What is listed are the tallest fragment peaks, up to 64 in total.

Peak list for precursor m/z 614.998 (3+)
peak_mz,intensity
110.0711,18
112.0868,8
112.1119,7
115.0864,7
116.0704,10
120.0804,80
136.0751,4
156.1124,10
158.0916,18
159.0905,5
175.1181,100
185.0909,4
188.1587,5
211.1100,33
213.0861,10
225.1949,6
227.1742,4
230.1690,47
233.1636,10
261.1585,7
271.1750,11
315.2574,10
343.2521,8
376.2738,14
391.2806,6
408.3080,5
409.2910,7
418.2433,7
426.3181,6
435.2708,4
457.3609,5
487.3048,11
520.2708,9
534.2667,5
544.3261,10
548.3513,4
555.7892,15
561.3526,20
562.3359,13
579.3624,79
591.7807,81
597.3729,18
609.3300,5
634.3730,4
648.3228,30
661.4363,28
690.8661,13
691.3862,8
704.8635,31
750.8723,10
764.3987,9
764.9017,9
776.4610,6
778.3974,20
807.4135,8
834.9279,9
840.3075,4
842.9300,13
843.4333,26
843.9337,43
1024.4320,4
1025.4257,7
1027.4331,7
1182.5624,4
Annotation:
m/z 112.0868: imm. R-NH3
m/z 120.0804: imm. F
m/z 158.0916: y1-NH3+
m/z 175.1181: y1+
m/z 230.1690: intact tag
m/z 271.1750: y2-NH3+
m/z 315.2574: a1+
m/z 343.2521: b1+
m/z 418.2433: y3-NH3+
m/z 435.2708: y3+
m/z 487.3048: b3+
m/z 548.3513: y4+
m/z 634.3730: b4+
m/z 661.4363: y5+
m/z 750.8723: y13++
m/z 776.4610: y6+
m/z 1182.5624: b9+
Interpretation: (tmt)-IGSFGPQEDLLFLR with a sodium ion in place of a proton (+21.982 Da); the site is not settled (very likely)
Protein match: Acetyl-CoA carboxylase 1 (Acaca, Q5SWU9) | Position in protein: 1687-1700 | Species: Mus musculus | Measured neutral mass: 1841.972 Da

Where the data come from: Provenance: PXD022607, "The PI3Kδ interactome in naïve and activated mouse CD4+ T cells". In terms of species, the sample is from Mus musculus. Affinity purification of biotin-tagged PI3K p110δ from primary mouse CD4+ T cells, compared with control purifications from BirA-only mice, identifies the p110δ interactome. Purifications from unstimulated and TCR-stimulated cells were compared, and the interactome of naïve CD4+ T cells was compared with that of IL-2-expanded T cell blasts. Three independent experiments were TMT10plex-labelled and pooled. Sample details: material: CD4+ T cell blasts; extract: streptavidin affinity purification; mixed: p110δ-AviTag vs control pull-down, unstimulated vs TCR-stimulated. The digest was prepared with trypsin. Instrument: Q Exactive Plus; fragmentation: HCD.